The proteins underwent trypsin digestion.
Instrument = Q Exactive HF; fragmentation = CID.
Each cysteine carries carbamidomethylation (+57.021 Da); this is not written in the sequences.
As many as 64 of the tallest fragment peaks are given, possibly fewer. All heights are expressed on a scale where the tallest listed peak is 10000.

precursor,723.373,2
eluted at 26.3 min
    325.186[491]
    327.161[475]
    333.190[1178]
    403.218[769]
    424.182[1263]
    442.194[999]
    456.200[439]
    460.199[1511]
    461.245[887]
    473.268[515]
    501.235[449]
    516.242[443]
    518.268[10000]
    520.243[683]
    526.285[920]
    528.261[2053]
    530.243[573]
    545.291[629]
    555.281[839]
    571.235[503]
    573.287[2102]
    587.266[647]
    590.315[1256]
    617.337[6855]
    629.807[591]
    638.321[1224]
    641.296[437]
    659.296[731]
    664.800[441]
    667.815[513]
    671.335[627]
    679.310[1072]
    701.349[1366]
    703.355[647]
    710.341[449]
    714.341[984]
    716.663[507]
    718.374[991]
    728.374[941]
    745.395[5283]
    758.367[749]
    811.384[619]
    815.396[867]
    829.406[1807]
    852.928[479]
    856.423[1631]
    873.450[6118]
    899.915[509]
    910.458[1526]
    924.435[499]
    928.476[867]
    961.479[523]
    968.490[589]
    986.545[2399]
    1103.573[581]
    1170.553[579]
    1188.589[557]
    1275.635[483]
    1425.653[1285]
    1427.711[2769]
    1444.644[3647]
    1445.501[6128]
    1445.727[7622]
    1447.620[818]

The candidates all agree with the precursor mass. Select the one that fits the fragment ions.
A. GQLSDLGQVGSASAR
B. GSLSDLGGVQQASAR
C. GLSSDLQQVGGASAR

Answer: C
b and y ions matched to peaks: 4 for A, 6 for B and 15 for C.

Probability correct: 0.99
Peak assignments: 518.268 is y6, 1445.727 is parent, 617.337 is y7, 873.450 is y9, 745.395 is y8, 986.545 is y10, 573.287 is b6, 829.406 is b8, 856.423 is y9-NH3, 910.458 is b9-H2O, 460.199 is b5, 701.349 is b7, 638.321 is y13++, 333.190 is y3, 442.194 is b5-H2O, 728.374 is y8-NH3, 461.245 is y5, 928.476 is b9, 555.281 is b6-H2O, 545.291 is a6, 811.384 is b8-H2O, 629.807 is y13-NH3++, 1188.589 is y12, 1275.635 is y13, 327.161 is b4-H2O, 501.235 is y6-NH3